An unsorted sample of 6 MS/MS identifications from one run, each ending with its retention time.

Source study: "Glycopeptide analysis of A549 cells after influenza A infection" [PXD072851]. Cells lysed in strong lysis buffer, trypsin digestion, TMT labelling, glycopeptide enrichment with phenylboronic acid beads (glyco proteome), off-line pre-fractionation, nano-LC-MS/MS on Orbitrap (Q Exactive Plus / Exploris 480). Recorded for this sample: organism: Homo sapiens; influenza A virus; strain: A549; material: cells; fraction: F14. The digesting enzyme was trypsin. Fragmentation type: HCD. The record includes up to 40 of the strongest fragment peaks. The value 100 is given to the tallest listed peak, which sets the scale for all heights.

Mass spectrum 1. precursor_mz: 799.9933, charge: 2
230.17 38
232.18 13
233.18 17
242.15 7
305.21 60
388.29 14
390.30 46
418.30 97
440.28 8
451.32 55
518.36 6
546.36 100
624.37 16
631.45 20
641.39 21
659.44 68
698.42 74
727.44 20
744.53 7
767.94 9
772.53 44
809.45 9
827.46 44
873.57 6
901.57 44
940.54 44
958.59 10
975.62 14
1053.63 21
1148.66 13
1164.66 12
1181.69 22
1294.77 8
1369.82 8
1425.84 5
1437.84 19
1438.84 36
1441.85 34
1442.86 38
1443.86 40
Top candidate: (+304.21)-IQILEGW(+3.99)K(+304.21) (confidence 90%)
What each peak is:
- 242.15: internal QI
- 305.21: intact tag
- 390.30: a1
- 418.30: b1
- 451.32: y1
- 518.36: a2
- 546.36: b2
- 624.37: y2-NH3
- 631.45: a3
- 641.39: y2
- 659.44: b3
- 698.42: y3
- 744.53: a4
- 772.53: b4
- 809.45: y4-H2O
- 827.46: y4
- 873.57: a5
- 901.57: b5
- 940.54: y5
- 958.59: b6
- 1053.63: y6
- 1148.66: b7
- 1164.66: y7-NH3
- 1181.69: y7
tR = 105.7 min

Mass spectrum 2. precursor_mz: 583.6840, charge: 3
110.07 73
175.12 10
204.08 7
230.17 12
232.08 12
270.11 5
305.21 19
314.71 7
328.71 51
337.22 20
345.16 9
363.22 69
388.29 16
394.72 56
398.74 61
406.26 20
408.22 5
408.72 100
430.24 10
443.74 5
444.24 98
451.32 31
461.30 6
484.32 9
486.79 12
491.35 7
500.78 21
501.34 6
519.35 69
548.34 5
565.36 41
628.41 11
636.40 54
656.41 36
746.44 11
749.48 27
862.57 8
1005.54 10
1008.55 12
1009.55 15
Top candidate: (+304.21)-TLHC(+57.02)ALLANK(+304.21) (confidence 99%)
What each peak is:
- 110.07: H immonium
- 204.08: internal C(+57.02)A-CO
- 232.08: internal C(+57.02)A
- 305.21: intact tag
- 328.71: b3++
- 345.16: internal C(+57.02)AL
- 406.26: b1
- 408.72: b4++
- 444.24: b5++
- 451.32: y1
- 491.35: a2
- 500.78: b6++
- 501.34: b2-H2O
- 519.35: b2
- 548.34: y2-NH3
- 565.36: y2
- 628.41: a3
- 636.40: y3
- 656.41: b3
- 749.48: y4
- 862.57: y5
tR = 56.2 min

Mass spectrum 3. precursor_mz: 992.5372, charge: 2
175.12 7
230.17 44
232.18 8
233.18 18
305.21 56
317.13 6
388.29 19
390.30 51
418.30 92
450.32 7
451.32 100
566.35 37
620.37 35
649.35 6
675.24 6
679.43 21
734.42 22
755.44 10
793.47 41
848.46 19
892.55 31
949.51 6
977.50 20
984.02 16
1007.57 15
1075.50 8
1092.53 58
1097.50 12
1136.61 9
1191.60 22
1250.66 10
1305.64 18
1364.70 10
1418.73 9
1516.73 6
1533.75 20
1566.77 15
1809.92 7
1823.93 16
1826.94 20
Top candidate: (+304.21)-IW(+15.99)NNEDVNLDK(+304.21) (confidence 90%)
What each peak is:
- 305.21: intact tag
- 317.13: internal W(+15.99)N
- 390.30: a1
- 418.30: b1
- 451.32: y1
- 566.35: y2
- 620.37: b2
- 679.43: y3
- 734.42: b3
- 793.47: y4
- 848.46: b4
- 892.55: y5
- 949.51: a5
- 977.50: b5
- 984.02: precursor-NH3++
- 1007.57: y6
- 1075.50: b6-NH3
- 1092.53: b6
- 1136.61: y7
- 1191.60: b7
- 1250.66: y8
- 1305.64: b8
- 1364.70: y9
- 1418.73: b9
- 1516.73: b10-NH3
- 1533.75: b10
- 1566.77: y10
tR = 72.7 min

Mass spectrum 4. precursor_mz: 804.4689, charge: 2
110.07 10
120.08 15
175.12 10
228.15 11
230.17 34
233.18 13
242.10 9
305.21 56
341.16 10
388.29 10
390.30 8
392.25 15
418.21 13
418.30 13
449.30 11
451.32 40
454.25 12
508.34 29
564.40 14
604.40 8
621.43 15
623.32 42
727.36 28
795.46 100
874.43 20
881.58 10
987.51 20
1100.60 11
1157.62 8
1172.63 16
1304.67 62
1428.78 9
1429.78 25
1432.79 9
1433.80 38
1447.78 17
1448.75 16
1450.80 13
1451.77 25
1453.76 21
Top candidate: (+304.21)-SYGDFLLGK(+304.21) (confidence 99%)
What each peak is:
- 120.08: F immonium
- 305.21: intact tag
- 392.25: b1
- 451.32: y1
- 508.34: y2
- 604.40: y3-NH3
- 621.43: y3
- 727.36: b4
- 795.46: precursor-H2O++
- 874.43: b5
- 881.58: y5
- 987.51: b6
- 1100.60: b7
- 1157.62: b8
tR = 93.2 min

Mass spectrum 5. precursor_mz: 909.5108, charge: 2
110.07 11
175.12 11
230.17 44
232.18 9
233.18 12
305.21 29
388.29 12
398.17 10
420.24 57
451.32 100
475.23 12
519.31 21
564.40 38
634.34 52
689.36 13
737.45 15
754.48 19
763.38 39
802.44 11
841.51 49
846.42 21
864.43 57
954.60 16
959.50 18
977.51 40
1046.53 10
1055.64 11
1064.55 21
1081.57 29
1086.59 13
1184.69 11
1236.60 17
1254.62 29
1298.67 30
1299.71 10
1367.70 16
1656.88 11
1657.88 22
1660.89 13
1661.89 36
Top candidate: (+304.21)-DVDETISW(+3.99)IK(+304.21) (confidence 90%)
What each peak is:
- 305.21: intact tag
- 420.24: b1
- 451.32: y1
- 519.31: b2
- 564.40: y2
- 634.34: b3
- 737.45: y3-NH3
- 754.48: y3
- 763.38: b4
- 841.51: y4
- 846.42: b5-H2O
- 864.43: b5
- 954.60: y5
- 959.50: b6-H2O
- 977.51: b6
- 1046.53: b7-H2O
- 1055.64: y6
- 1064.55: b7
- 1184.69: y7
- 1236.60: b8-H2O
- 1254.62: b8
- 1299.71: y8
- 1367.70: b9
tR = 94.8 min

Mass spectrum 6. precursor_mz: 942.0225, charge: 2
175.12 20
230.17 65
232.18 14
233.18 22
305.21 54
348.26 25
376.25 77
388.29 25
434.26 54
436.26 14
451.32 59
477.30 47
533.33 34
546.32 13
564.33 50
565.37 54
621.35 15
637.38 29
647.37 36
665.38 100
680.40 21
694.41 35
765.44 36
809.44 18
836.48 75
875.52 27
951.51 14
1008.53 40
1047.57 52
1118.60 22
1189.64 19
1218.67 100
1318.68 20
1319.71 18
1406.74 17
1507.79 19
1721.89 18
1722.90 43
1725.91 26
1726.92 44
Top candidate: (+304.21)-ATSTPLGDAAENK(+304.21) (confidence 99%)
What each peak is:
- 305.21: intact tag
- 348.26: a1
- 376.25: b1
- 451.32: y1
- 477.30: b2
- 546.32: b3-H2O
- 564.33: b3
- 565.37: y2
- 637.38: a4
- 647.37: b4-H2O
- 665.38: b4
- 694.41: y3
- 765.44: y4
- 836.48: y5
- 875.52: b6
- 951.51: y6
- 1008.53: y7
- 1047.57: b8
- 1118.60: b9
- 1189.64: b10
- 1218.67: y9
- 1318.68: b11
- 1319.71: y10
- 1406.74: y11
- 1507.79: y12
tR = 47.7 min